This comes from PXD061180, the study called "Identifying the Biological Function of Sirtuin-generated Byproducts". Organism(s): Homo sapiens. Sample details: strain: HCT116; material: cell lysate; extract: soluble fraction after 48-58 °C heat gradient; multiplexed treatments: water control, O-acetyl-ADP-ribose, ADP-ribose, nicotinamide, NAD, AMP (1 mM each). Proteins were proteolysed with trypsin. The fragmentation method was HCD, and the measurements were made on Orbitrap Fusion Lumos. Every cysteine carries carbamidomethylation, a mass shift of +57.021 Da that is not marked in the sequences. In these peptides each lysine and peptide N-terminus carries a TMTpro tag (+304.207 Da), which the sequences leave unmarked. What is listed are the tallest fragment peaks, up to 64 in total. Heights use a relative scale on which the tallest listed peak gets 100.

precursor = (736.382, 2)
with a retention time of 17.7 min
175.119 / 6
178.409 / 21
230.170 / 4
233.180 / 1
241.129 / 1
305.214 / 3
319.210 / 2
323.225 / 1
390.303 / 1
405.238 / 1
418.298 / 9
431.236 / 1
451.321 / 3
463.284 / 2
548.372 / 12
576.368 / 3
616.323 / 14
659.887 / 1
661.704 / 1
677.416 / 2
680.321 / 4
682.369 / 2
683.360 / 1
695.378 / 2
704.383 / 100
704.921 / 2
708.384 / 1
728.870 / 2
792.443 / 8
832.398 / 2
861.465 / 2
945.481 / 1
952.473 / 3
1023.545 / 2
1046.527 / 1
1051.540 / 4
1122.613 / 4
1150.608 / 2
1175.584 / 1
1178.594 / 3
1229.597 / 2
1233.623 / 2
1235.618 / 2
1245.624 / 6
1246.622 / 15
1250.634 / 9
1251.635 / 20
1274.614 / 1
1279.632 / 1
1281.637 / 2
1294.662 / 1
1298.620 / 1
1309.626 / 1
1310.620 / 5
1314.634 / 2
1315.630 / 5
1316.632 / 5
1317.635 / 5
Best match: GTLTDCVVM(+15.99)R, probability 0.90
Molecular formula: C54[13C]7H107N15[15N]2O20S2
Monoisotopic mass: 1470.7495 Da
Cleavages seen: 8 of 9
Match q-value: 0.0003
Neutral mass: 1470.749 Da
Specificity: one end was not made by the enzyme
Peak assignments:
* 704.383 = precursor-CH4SO^2
* 616.323 = y5-CH4SO
* 548.372 = a3
* 792.443 = b5
* 175.119 = y1
* 1051.540 = b7
* 680.321 = y5
* 1122.613 = a8
* 952.473 = b6
* 305.214 = intact tag
* 576.368 = b3
* 1150.608 = b8
* 1023.545 = a7
* 677.416 = b4
* 463.284 = b2
* 832.398 = y7-CH4SO
* 1279.632 = b9-H2O
* 1046.527 = y9-CH4SO
* 945.481 = y8-CH4SO